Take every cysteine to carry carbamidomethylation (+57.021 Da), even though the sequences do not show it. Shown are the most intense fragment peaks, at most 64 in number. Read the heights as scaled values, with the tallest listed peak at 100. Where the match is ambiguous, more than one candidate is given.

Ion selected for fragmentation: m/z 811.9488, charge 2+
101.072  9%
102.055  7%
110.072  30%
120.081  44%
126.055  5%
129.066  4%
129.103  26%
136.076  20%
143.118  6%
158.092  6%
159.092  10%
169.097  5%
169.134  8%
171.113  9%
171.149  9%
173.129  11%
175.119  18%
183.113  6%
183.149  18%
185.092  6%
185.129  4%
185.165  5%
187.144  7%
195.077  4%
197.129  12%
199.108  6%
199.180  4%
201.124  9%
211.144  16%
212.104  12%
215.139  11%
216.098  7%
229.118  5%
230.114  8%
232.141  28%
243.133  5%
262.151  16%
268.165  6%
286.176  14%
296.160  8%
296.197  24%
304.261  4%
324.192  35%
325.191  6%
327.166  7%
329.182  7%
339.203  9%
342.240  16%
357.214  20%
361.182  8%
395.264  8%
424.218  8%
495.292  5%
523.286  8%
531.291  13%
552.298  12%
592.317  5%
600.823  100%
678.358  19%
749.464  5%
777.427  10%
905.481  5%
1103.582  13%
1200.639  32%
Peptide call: [Gln->pyro-Glu]-QLVVPPTQVFGLEGR, probability 99%
Modified residues: cyclisation to pyroglutamate on the N-terminus
Calculated mass: 1621.8828 Da
Share of listed intensity explained: 59%
Cleavages seen: 10 of 14
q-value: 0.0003
Peak assignments:
immonium Q	101.072
immonium E	102.055
immonium F	120.081
GL-28 internal	143.118
y1-17	158.092
GL internal	171.113
y1	175.119
a2	197.129
PT internal	199.108
TQ-18 internal	212.104
LE-28 internal	215.139
TQ internal	230.114
y2	232.141
LE internal	243.133
PPT internal	296.160
a3	296.197
b3	324.192
PTQ internal	327.166
TQV internal	329.182
y3	361.182
PPTQ internal	424.218
PPTQV internal	523.286
y5	531.291
y10^2+	552.298
y11^2+	600.823
y6	678.358
y7	777.427
y8	905.481
y10	1103.582
y11	1200.639

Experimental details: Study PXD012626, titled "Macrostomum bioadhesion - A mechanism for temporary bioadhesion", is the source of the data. Material from Macrostomum lignano was analysed. Sample conditions: strain: DV1. Digestion of the proteins employed trypsin. Instrument = Q Exactive; fragmentation = HCD.